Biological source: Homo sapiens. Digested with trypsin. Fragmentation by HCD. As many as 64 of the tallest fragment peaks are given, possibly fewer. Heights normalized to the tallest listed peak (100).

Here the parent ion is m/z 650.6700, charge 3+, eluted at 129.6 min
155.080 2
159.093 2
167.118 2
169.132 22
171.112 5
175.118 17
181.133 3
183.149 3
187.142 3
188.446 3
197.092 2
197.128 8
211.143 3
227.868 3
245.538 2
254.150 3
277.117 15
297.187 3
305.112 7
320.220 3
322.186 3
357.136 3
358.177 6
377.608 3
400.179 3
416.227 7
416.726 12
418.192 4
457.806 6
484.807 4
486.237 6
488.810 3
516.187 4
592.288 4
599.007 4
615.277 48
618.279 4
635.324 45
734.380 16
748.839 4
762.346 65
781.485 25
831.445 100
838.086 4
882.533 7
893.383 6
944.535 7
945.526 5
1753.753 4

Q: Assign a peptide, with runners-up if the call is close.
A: (ac)-LAMQEFMILPVGAANFR [almost certain]

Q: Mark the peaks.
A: y8 (831.445); b6 (762.346); b5 (615.277); y6 (635.324); internal PV-CO (169.132); y1 (175.118); y7 (734.380); internal EF (277.117); internal PV (197.128); y8^2+ (416.227); y9 (944.535); b4 (486.237); b7 (893.383); b3 (358.177); internal PVG (254.150); y2 (322.186); internal LP-CO (183.149); internal LP (211.143)

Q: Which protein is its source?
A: Alpha-enolase (ENO1, P06733), residues 163 to 179.

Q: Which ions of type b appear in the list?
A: b3, b4, b5, b6 and b7.

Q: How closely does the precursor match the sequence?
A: From the calculated m/z, 650.6707, an error of -1.1 ppm follows.